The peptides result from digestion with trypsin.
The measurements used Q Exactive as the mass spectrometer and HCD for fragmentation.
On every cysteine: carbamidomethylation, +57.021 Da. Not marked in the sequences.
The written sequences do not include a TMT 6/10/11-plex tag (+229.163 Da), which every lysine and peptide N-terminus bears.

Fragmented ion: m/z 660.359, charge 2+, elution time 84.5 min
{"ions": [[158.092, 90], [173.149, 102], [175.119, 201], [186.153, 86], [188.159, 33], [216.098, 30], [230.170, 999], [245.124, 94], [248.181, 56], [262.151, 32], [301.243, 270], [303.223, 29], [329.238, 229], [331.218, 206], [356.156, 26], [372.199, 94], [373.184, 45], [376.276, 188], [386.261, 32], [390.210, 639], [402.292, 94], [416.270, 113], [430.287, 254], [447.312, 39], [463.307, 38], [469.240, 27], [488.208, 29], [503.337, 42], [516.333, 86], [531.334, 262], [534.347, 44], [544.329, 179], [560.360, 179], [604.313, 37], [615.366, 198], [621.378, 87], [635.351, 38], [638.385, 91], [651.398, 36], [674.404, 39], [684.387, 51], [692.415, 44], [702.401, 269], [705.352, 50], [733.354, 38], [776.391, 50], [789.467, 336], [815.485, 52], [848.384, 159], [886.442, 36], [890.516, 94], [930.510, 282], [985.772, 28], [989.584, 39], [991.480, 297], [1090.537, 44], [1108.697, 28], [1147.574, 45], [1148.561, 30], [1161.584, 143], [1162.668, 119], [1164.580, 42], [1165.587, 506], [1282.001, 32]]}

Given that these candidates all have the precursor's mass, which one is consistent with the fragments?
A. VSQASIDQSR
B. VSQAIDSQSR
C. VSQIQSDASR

A, which is VSQASIDQSR.

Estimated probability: 99%
Peaks accounted for:
  158.092 y(1)-NH3+
  175.119 y(1)+
  216.098 int SQ
  230.170 intact tag
  245.124 y(2)-NH3+
  262.151 y(2)+
  301.243 a(1)+
  329.238 b(1)+
  372.199 y(3)-H2O+
  373.184 y(3)-NH3+
  390.210 y(3)+
  416.270 b(2)+
  488.208 y(4)-NH3+
  516.333 a(3)+
  544.329 b(3)+
  615.366 b(4)+
  674.404 a(5)+
  684.387 b(5)-H2O+
  702.401 b(5)+
  705.352 y(6)+
  776.391 y(7)+
  815.485 b(6)+
  886.442 y(8)-H2O+
  930.510 b(7)+
  991.480 y(9)+